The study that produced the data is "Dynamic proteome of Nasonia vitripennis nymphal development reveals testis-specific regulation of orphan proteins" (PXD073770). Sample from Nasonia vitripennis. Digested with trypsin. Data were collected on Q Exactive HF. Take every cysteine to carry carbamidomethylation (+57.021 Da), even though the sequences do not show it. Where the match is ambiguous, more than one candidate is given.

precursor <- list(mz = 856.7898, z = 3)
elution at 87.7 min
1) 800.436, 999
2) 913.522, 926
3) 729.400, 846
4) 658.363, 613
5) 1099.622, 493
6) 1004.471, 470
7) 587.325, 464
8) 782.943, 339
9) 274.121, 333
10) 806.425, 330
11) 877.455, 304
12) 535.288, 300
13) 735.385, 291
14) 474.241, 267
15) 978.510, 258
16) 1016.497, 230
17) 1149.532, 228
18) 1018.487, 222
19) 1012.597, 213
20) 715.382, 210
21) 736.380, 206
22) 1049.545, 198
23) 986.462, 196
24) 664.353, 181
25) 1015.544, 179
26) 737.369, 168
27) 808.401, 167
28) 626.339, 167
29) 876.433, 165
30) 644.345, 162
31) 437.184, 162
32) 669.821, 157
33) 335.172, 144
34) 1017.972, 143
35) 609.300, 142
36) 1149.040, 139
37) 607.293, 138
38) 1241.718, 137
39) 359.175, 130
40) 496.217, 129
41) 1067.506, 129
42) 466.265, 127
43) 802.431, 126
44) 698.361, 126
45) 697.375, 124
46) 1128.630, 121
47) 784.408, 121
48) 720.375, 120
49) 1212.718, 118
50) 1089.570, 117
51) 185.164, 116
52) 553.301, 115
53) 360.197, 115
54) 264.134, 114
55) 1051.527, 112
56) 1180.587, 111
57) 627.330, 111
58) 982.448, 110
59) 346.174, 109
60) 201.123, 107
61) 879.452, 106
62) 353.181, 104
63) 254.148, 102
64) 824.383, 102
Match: QMVATLASSDPPSAISVIAAAINGQR, 99%
Modified residues: none; Chemical formula: C109H186N32O37S; Monoisotopic mass: 2567.3377 Da; Precursor mass error: +3.8 ppm; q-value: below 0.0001; Observed mass: 2567.348 Da; Order not fixed by the main ion series: Q1-V3, A4-L6, S8-D10, P11-A14, G24-R26
Explained peaks: y3 at 360.197, y4 at 474.241, y5 at 587.325, y6 at 658.363, y7 at 729.400, y8 at 800.436, y9 at 913.522, y10 at 1012.597, y11 at 1099.622, y12 at 1212.718, y16^2+ at 782.943, b3 at 359.175, b6 at 644.345, b7 at 715.382, b10 at 1004.471, b6-H2O at 626.339, b7-H2O at 697.375, b7-NH3 at 698.361, b8-H2O at 784.408, b10-H2O at 986.462, IS internal at 201.123, PPSA internal at 353.181, PPSAI internal at 466.265, PPSAIS internal at 553.301
Further peaks fit a co-eluting peptide: LCYVALDFEQEM(+15.99)ATAAASTSLEK (3+), giving b2 at 274.121, b3 at 437.184, b5 at 607.293, y6 at 664.353, b6 at 720.375, y7 at 735.385, y8 at 806.425, y10 at 978.510, y11 at 1049.545